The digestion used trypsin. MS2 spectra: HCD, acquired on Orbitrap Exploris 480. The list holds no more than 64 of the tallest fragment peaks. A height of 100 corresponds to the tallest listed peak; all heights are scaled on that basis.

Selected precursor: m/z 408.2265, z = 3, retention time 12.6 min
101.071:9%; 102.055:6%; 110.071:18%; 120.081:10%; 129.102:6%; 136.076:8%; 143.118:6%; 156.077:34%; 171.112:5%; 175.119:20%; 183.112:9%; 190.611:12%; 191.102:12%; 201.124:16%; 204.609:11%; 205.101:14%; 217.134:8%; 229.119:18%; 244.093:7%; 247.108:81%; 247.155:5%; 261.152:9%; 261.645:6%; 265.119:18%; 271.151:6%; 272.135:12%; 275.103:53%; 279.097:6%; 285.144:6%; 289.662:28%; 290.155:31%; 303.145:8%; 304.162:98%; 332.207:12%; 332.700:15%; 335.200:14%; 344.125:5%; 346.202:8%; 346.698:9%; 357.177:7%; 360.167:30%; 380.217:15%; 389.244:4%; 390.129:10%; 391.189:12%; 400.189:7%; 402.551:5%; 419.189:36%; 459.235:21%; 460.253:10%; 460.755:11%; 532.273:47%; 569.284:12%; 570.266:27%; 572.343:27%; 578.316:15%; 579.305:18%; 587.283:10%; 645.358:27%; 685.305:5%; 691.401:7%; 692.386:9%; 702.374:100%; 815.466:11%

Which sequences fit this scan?
RNHLGLIDER (0.99)

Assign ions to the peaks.
702.374 y6
304.162 y2
532.273 y4
419.189 y3
289.662 b5++
645.358 y5
175.119 y1
229.119 internal-ID
110.071 H immonium
201.124 internal-ID-CO
578.316 b5
380.217 a3
204.609 b3++
815.466 y7
261.152 b4++
346.202 b6++
691.401 b6
271.151 b2
143.118 internal-LG-CO
102.055 E immonium
171.112 internal-LG
402.551 precursor-NH3+++

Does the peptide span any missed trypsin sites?
1 found, after R1.

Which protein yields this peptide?
Adenylylsulfate reductase subunit A (SAMN02745218_02689, A0A1M5D0T3, Desulfofundulus australicus), residues 302 to 311 (shared; other genes: 3).